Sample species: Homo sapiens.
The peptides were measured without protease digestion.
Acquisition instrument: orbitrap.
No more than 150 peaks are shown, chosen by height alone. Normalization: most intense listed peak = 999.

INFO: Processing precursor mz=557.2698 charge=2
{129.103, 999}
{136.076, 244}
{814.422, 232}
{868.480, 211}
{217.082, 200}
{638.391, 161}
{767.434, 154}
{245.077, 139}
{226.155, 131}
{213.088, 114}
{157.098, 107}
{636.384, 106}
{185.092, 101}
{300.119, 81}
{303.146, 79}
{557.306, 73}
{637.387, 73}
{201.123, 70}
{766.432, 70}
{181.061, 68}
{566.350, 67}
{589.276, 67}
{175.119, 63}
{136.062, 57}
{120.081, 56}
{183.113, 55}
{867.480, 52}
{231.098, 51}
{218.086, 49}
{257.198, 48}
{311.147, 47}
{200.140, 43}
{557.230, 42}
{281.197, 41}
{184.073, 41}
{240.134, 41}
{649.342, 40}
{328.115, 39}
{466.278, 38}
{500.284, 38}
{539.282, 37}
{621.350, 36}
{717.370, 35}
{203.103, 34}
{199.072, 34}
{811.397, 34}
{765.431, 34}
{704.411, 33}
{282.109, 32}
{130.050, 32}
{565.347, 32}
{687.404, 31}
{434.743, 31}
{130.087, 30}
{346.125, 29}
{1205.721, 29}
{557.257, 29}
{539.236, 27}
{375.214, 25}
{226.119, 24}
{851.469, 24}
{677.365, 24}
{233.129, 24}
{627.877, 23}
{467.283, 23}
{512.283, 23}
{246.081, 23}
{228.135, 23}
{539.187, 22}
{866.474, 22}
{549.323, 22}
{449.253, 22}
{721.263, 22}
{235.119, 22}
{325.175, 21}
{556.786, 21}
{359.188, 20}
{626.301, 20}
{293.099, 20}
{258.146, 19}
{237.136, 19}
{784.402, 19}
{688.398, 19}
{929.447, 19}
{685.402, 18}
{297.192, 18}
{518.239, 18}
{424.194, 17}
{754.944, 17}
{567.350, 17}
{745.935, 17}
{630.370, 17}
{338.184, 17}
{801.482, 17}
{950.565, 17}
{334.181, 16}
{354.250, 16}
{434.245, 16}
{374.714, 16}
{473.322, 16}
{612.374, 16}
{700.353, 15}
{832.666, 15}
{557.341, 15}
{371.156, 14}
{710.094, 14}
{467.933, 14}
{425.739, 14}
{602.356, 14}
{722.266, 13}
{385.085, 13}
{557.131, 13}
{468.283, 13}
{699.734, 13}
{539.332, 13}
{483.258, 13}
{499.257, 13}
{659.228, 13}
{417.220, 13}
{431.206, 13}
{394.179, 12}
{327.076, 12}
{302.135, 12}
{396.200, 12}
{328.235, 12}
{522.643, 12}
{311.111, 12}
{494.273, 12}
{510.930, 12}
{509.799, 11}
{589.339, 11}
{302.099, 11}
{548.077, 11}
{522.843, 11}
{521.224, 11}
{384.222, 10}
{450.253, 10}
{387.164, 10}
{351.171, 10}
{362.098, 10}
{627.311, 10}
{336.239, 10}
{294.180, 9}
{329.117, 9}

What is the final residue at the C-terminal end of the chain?
F (phenylalanine).

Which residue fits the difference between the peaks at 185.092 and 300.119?
The distance between the peaks is 115.027, which fits the residue mass of aspartate (D), 115.027.

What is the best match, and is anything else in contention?
SPDPKASQHF
Assignment confidence: secure

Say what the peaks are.
y2 (303.146), y3 (431.206), y4 (518.239), y5 (589.276), y6 (717.370), y6^2 (359.188), y7 (814.422), y8 (929.447), b2 (185.092), b3 (300.119), b8 (811.397), b3-18 (282.109), a2 (157.098), immonium F (120.081)
Likely co-fragmented peptide: DETEAVKRY/2 at m/z 555.77, with b2 (245.077), y2 (338.184), b3 (346.125), y3 (466.278), y4 (565.347), y5 (636.384), y6 (765.431), y7 (866.474)